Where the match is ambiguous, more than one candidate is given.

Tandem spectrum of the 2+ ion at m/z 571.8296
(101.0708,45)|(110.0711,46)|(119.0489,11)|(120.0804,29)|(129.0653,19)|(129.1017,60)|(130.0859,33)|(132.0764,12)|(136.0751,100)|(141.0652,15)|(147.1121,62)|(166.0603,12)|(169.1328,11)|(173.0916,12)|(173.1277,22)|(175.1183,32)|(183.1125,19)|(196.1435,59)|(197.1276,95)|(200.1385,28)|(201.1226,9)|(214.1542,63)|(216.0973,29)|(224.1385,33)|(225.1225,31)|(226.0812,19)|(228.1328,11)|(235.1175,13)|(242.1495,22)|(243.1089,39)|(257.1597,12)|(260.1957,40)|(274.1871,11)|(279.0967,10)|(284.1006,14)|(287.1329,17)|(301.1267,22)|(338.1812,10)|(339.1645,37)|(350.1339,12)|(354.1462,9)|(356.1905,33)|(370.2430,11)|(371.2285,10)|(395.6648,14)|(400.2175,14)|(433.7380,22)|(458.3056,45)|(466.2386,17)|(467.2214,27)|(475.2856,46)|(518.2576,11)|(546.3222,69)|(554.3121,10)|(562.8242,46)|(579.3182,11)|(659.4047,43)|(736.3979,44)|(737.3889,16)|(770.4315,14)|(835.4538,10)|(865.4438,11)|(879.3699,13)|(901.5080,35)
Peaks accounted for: 147.1121 is y_1+ +K, 260.1957 is y_2+ +L, 475.2856 is y_4+ +SQ, 546.3222 is y_5+ +A, 659.4047 is y_6+ +L, 901.5080 is y_8+ +NQ, 242.1495 is b_2+ +QL, 356.1905 is b_3+ +N, 129.1017 is y_1-H2O+, 130.0859 is y_1-NH3+, 370.2430 is y_3-H2O+, 371.2285 is y_3-NH3+, 770.4315 is y_7-NH3+, 224.1385 is b_2-H2O+, 225.1225 is b_2-NH3+, 338.1812 is b_3-H2O+, 339.1645 is b_3-NH3+, 466.2386 is b_4-H2O+, 467.2214 is b_4-NH3+, 579.3182 is b_5-H2O+, 737.3889 is b_7-H2O+, 865.4438 is b_8-H2O+, 101.0708 is a_1+, 214.1542 is a_2+, 562.8242 is precursor-H2O++, 200.1385 is int LN-CO, 216.0973 is int SQ, 228.1328 is int LN, 243.1089 is int NQ, 287.1329 is int ASQ, 400.2175 is int QLAS
ID: QLNQLASQLK [99%]
Mods: none | Error: -0.8 ppm | Matched intensity: 55% | Measured neutral mass: 1141.645 Da

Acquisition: Enzymatic digestion was performed using trypsin. The instrument in this experiment was Q Exactive; ions were fragmented by HCD.